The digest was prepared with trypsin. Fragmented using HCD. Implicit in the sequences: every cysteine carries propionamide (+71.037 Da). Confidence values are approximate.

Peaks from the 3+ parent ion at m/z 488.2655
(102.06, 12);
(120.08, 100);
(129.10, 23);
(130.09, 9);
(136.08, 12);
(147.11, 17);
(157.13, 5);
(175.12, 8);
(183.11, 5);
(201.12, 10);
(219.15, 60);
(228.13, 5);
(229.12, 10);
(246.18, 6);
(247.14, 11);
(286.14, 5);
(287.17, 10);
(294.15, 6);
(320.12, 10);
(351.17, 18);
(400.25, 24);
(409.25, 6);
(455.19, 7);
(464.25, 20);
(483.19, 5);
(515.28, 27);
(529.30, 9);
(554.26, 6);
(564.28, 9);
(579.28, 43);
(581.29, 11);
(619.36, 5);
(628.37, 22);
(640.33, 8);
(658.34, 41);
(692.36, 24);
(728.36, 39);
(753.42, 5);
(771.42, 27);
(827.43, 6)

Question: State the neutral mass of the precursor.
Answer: 1461.775 Da, where the mass equals 3 times (m/z − 1.00728).

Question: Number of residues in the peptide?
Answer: Length: 13 residues.

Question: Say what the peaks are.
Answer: y5 at 579.28; b6 at 658.34; b7 at 771.42; y5-CH4SO at 515.28; b4 at 400.25; y6 at 692.36; y1-H2O at 129.10; y6-CH4SO at 628.37; y4 at 464.25; y3 at 351.17; y1 at 147.11; imm(E) at 102.06; y3-CH4SO at 287.17; b5 at 529.30; y1-NH3 at 130.09; b6-H2O at 640.33; y2 at 294.15; b2-NH3 at 183.11; b7-H2O at 753.42; internal DLG at 286.14

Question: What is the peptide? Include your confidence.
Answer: KATVEEIIDLGM[Oxidation]K
Est. probability: 99%
Probably co-isolated: FVFGDYVK, 2+, precursor 487.75. Ions: y2 at 246.18; b2 at 247.14; y3 at 409.25; y5 at 581.29; y6 at 728.36; y7 at 827.43